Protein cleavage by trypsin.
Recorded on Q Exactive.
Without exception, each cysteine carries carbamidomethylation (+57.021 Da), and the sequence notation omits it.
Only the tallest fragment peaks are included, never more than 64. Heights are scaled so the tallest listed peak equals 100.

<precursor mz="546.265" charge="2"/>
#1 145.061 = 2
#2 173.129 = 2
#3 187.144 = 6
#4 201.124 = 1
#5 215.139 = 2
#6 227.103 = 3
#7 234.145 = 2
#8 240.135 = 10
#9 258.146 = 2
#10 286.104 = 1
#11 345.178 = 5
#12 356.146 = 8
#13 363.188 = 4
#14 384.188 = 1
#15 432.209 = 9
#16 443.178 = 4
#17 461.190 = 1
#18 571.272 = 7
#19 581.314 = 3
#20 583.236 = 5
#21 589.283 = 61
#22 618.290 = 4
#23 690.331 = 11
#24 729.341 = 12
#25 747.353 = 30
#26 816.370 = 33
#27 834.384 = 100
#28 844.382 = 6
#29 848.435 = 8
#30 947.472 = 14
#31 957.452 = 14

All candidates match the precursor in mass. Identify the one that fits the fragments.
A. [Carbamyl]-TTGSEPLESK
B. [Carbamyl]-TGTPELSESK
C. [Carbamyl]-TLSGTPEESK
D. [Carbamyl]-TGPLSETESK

C
Matched b and y ions per candidate: 5 for A, 5 for B, 11 for C and 5 for D.

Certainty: good
Labelled peaks: b1 = 145.061, LS-CO internal = 173.129, LS internal = 201.124, PE internal = 227.103, y2 = 234.145, b2-H2O = 240.135, b2 = 258.146, b3 = 345.178, PEE internal = 356.146, y3 = 363.188, b4-H2O = 384.188, PEES internal = 443.178, y5-H2O = 571.272, y5 = 589.283, y6 = 690.331, b7 = 729.341, y7 = 747.353, y8-H2O = 816.370, y8 = 834.384, y9 = 947.472